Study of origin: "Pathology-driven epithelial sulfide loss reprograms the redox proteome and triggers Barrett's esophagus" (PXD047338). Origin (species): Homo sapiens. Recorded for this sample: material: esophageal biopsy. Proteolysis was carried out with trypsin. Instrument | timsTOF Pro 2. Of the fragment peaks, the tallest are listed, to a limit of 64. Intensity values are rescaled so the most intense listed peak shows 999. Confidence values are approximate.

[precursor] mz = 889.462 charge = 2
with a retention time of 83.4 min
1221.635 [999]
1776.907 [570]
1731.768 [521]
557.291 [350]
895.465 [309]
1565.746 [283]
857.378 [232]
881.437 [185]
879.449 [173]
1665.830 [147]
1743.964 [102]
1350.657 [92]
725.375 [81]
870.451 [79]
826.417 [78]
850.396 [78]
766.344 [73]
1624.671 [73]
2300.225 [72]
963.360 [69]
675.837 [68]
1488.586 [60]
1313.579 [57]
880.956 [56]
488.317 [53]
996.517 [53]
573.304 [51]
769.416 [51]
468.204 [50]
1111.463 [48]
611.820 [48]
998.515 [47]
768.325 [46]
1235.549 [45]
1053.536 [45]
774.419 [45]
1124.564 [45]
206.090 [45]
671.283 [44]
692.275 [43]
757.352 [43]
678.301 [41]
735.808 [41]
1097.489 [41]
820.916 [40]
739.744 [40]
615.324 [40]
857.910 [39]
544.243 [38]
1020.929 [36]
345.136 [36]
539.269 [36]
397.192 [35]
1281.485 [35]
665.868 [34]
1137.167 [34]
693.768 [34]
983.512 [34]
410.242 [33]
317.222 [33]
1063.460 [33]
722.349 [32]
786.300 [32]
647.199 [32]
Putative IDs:
  IVSQEPAGTP[Oxidation]M[Oxidation]FLLSR [75%]
  anything else [25%]
Observed mass: 1776.909 Da
Fragment assignments:
1221.635 [999] y11
1776.907 [570] unassigned
1731.768 [521] unassigned
557.291 [350] b5
895.465 [309] y7
1565.746 [283] y14
857.378 [232] unassigned
881.437 [185] unassigned
879.449 [173] unassigned
1665.830 [147] unassigned
1743.964 [102] unassigned
1350.657 [92] y12
725.375 [81] b7
870.451 [79] unassigned
826.417 [78] unassigned
850.396 [78] unassigned
766.344 [73] unassigned
1624.671 [73] unassigned
2300.225 [72] unassigned
963.360 [69] unassigned
675.837 [68] y12++
1488.586 [60] unassigned
1313.579 [57] unassigned
880.956 [56] p-NH3++
488.317 [53] y4
996.517 [53] b10
573.304 [51] unassigned
769.416 [51] unassigned
468.204 [50] unassigned
1111.463 [48] unassigned
611.820 [48] unassigned
998.515 [47] unassigned
768.325 [46] unassigned
1235.549 [45] unassigned
1053.536 [45] y9
774.419 [45] unassigned
1124.564 [45] y10
206.090 [45] unassigned
671.283 [44] unassigned
692.275 [43] unassigned
757.352 [43] unassigned
678.301 [41] unassigned
735.808 [41] unassigned
1097.489 [41] unassigned
820.916 [40] unassigned
739.744 [40] unassigned
615.324 [40] unassigned
857.910 [39] unassigned
544.243 [38] unassigned
1020.929 [36] unassigned
345.136 [36] int(SQE)
539.269 [36] unassigned
397.192 [35] unassigned
1281.485 [35] unassigned
665.868 [34] unassigned
1137.167 [34] unassigned
693.768 [34] unassigned
983.512 [34] unassigned
410.242 [33] b4-H2O
317.222 [33] unassigned
1063.460 [33] unassigned
722.349 [32] unassigned
786.300 [32] unassigned
647.199 [32] unassigned